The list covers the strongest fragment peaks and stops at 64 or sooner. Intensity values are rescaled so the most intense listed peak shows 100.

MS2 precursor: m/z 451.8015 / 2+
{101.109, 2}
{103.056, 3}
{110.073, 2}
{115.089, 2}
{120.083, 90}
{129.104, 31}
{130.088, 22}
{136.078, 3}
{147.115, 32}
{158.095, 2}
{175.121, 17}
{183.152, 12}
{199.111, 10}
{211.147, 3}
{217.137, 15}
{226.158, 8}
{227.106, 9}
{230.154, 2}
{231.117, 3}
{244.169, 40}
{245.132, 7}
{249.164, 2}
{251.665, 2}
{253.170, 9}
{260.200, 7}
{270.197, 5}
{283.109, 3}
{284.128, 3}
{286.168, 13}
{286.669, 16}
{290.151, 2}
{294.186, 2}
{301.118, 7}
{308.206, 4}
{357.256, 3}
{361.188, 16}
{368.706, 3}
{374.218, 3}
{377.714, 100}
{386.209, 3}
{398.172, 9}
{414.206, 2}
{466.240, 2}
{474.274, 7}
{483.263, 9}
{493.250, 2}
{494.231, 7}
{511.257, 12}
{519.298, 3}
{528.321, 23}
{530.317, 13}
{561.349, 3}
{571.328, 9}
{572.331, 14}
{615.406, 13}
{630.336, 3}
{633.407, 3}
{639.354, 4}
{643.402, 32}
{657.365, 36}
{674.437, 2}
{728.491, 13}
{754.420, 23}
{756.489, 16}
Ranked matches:
1) LRPYLLK, probable, 90%
Modifications: none | Error: +15.0 ppm | Explained intensity: 26% | Backbone bonds with an ion: 4 of 6 | Neutral mass: 901.588 Da
What each peak is:
101.11 Imm-K
129.10 y1-H2O
130.09 y1-NH3
136.08 Imm-Y
147.12 y1
253.17 b2-NH3
260.20 y2
270.20 b2
530.32 b4
615.41 a5
633.41 y5
643.40 b5
728.49 a6
756.49 b6
Probably co-isolated: FPEGNLPK (2+, m/z 451.25): y2 244.17, b2 245.13, y3 357.26, y5 528.32, y6 657.37, y7 754.42

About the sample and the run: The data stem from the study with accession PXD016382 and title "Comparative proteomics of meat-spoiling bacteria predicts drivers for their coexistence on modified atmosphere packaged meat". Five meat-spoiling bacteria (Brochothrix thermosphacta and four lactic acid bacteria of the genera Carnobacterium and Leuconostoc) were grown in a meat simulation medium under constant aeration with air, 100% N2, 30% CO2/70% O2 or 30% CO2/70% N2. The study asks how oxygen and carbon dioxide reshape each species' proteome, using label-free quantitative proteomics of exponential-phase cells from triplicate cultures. Cells lysed in 8 M urea by bead beating, reduced (DTT), alkylated (chloroacetamide), trypsin digested, desalted; nanoLC C18 50 min gradient on Q Exactive HF-X, DDA, HCD, positive mode, label-free quantification. Proteolytic enzyme: trypsin. Instrument: Q Exactive HF-X; fragmentation: HCD.